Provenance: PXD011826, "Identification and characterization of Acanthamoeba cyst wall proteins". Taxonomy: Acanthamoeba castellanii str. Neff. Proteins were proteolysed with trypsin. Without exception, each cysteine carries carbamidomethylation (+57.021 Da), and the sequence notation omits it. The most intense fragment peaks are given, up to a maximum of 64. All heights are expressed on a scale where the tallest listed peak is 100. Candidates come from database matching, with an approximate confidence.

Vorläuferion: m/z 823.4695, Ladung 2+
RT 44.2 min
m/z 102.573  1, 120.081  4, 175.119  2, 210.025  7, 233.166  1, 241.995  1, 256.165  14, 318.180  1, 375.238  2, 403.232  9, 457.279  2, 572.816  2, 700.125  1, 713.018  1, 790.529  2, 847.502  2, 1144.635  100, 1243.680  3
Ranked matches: {"AALFVPEAAFELLVR": "90%"}
PTMs: none; Formula: C79H124N18O20; Calculated mass: 1644.9239 Da; Precursor error: +0.3 ppm; Matched intensity: 88%; Cleavages seen: 5 of 14; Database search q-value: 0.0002; Precursor neutral mass: 1644.924 Da; Order not shown by the fragments: A1-L3, P6-A8, A9-V14
Peak identities: y10 1144.64 | b3 256.17 | b4 403.23 | imm(F) 120.08 | a4 375.24 | y7 847.50 | internal-LFVP 457.28 | y1 175.12 | y10^2 572.82